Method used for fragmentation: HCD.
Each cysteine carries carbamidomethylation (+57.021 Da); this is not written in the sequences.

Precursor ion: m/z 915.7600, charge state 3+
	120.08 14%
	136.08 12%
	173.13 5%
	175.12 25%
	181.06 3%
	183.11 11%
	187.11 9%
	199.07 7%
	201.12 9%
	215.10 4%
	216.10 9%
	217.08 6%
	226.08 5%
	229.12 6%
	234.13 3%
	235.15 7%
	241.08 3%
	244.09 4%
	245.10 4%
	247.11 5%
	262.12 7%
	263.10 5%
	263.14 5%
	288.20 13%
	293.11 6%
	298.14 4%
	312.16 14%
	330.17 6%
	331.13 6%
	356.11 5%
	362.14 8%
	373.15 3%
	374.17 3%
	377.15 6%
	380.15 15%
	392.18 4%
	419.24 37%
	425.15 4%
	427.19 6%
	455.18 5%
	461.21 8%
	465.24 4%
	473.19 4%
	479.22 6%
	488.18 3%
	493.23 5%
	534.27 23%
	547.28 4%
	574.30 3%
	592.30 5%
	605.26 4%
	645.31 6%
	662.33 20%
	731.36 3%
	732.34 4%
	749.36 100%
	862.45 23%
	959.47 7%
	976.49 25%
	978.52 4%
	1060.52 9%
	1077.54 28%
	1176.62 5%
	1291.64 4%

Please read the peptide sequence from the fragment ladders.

Precursor at m/z 915.7600 and 3+, hence neutral mass 2744.258 Da.

Beginning at water plus a proton (19.018), read the y ions from the C-terminus:
y1 175.12: +156.10 = R
y2 288.20: +113.08 = L/I
y3 419.24: +131.04 = M
y4 534.27: +115.03 = D
y5 662.33: +128.06 = Q
y6 749.36: +87.03 = S
y7 862.45: +113.09 = L/I
y8 976.49: +114.04 = N
y9 1077.54: +101.05 = T
y10 1176.62: +99.08 = V
y11 1291.64: +115.02 = D
What is left from the last y ion to MH+: 1453.63 = an unread stretch

b-ion series, N-terminus onward, starting at 1.007 (a proton):
b2 201.12: +200.11 = a gap consistent with L/I + S, or T + V
b3 330.17: +129.05 = E
b4 493.23: +163.06 = Y
b5 592.30: +99.07 = V

Across the two ladders, b 592.30 to the complement of y 1291.64: 862.33 = an unread stretch

Putting the steps together: <200.11>EYV<862.33>DVTNLSQDMLR. This is not a full sequence. Mass does not tell L from I, so L stands for either.

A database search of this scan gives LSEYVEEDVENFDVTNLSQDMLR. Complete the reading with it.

LS weighs 200.116, for the gap of 200.11.
EEDVENF weighs 862.334, for the gap of 862.33.
The whole peptide comes to 2744.249 Da, against 2744.258 measured.

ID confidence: 99%
Peaks accounted for: 120.08 (Imm-F) | 136.08 (Imm-Y) | 173.13 (a(2)) | 175.12 (y(1)) | 183.11 (b(2)-H2O) | 187.11 (int(DV-CO)) | 199.07 (int(SE-H2O)) | 201.12 (b(2)) | 215.10 (int(DV)) | 216.10 (int(TN)) | 217.08 (int(SE)) | 226.08 (int(EN-H2O)) | 229.12 (int(VE)) | 234.13 (int(NF-CO)) | 235.15 (int(YV-CO)) | 244.09 (int(EN)) | 262.12 (int(NF)) | 263.10 (int(FD)) | 263.14 (int(YV)) | 288.20 (y(2)) | 293.11 (int(EY)) | 312.16 (b(3)-H2O) | 330.17 (b(3)) | 331.13 (int(SQD)) | 362.14 (int(SEY-H2O)) | 374.17 (int(EYV-H2O)) | 377.15 (int(NFD)) | 380.15 (int(SEY)) | 392.18 (int(EYV)) | 419.24 (y(3)) | 465.24 (a(4)) | 473.19 (int(VEED)) | 479.22 (int(SEYV)) | 493.23 (b(4)) | 534.27 (y(4)) | 592.30 (b(5)) | 645.31 (y(5)-NH3) | 662.33 (y(5)) | 732.34 (y(6)-NH3) | 749.36 (y(6)) | 862.45 (y(7)) | 959.47 (y(8)-NH3) | 976.49 (y(8)) | 1060.52 (y(9)-NH3) | 1077.54 (y(9)) | 1176.62 (y(10)) | 1291.64 (y(11))